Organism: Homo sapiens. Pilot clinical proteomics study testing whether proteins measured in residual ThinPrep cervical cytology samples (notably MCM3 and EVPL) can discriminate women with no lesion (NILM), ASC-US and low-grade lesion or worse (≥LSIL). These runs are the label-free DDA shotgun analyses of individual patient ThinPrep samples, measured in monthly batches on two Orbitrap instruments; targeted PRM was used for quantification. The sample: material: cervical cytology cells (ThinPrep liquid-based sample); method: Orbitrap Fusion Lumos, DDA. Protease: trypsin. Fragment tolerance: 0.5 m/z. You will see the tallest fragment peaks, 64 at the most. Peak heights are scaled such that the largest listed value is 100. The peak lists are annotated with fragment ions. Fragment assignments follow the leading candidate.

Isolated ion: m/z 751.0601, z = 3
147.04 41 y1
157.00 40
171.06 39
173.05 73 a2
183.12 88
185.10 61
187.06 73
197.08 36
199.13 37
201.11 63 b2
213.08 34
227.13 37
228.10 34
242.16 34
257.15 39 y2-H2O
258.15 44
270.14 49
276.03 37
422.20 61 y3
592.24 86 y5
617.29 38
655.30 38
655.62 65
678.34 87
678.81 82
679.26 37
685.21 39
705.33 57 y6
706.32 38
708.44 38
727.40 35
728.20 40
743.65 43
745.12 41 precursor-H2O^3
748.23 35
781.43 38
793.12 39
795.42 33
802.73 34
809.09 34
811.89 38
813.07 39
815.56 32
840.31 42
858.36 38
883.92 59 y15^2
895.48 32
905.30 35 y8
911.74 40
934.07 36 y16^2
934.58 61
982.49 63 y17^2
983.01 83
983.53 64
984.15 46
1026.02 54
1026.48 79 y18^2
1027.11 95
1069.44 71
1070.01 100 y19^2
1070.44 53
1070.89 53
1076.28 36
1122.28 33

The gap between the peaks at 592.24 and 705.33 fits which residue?
Between the peaks lies a gap of 113.09, matching leucine or isoleucine (L/I), for which the residue mass is 113.08.

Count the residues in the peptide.
Residues: 20.

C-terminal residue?
That is lysine (K).

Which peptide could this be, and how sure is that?
ISSPTETERCIESLIAVFQK (99%)

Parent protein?
Protein S100-A11 (S100A11, P31949), residues 4 to 23.

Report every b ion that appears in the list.
b2.

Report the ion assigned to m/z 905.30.
The signal at m/z 905.30 corresponds to y8, namely the last 8 residues (SLIAVFQK), charge 1+.

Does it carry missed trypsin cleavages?
Count: 1. Location: after R9.